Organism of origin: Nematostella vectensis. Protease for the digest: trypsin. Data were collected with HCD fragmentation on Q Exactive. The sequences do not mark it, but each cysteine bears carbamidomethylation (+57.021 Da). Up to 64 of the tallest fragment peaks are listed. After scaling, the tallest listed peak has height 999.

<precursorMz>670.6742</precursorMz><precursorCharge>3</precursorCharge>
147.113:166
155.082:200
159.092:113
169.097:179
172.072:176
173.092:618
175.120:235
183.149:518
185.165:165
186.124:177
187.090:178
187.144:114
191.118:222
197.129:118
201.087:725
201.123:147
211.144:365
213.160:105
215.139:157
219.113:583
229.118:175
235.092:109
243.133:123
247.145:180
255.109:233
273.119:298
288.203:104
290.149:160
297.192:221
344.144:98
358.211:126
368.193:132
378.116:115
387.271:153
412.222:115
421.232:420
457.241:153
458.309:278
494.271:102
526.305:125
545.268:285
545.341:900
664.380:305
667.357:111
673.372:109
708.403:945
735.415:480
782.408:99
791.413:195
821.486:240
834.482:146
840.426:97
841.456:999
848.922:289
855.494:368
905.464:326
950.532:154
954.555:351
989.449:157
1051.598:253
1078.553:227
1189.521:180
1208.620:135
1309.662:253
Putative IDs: {"AEIDSGKTEEELYSAVLR": 0.99}
Mods: none
Formula: C86H140N22O33
Theoretical neutral mass: 2008.9953 Da
Precursor mass error: +2.7 ppm
Explained intensity: 36%
Backbone bonds with an ion: 13 of 17
From protein: LsmAD domain-containing protein (NEMVEDRAFT_v1g243962, A7SAG3)
Measured neutral mass: 2009.001 Da
Residues the ladder does not order: A1-E2, S5-K7
Labelled peaks:
147.113:166 <?>
155.082:200 <?>
159.092:113 <?>
169.097:179 <?>
172.072:176 <?>
173.092:618 <a_2>
175.120:235 <y_1>
183.149:518 <?>
185.165:165 <?>
186.124:177 <?>
187.090:178 <?>
187.144:114 <?>
191.118:222 <?>
197.129:118 <?>
201.087:725 <b_2>
201.123:147 <?>
211.144:365 <?>
213.160:105 <?>
215.139:157 <?>
219.113:583 <?>
229.118:175 <?>
235.092:109 <?>
243.133:123 <?>
247.145:180 <?>
255.109:233 <?>
273.119:298 <?>
288.203:104 <y_2>
290.149:160 <?>
297.192:221 <?>
344.144:98 <?>
358.211:126 <?>
368.193:132 <?>
378.116:115 <?>
387.271:153 <y_3>
412.222:115 <?>
421.232:420 <?>
457.241:153 <?>
458.309:278 <y_4>
494.271:102 <?>
526.305:125 <?>
545.268:285 <?>
545.341:900 <y_5>
664.380:305 <?>
667.357:111 <?>
673.372:109 <?>
708.403:945 <y_6>
735.415:480 <?>
782.408:99 <y_14-H2O^2>
791.413:195 <y_14^2>
821.486:240 <y_7>
834.482:146 <?>
840.426:97 <?>
841.456:999 <?>
848.922:289 <y_15^2>
855.494:368 <?>
905.464:326 <y_16^2>
950.532:154 <y_8>
954.555:351 <?>
989.449:157 <?>
1051.598:253 <?>
1078.553:227 <?>
1189.521:180 <b_11>
1208.620:135 <y_10>
1309.662:253 <y_11>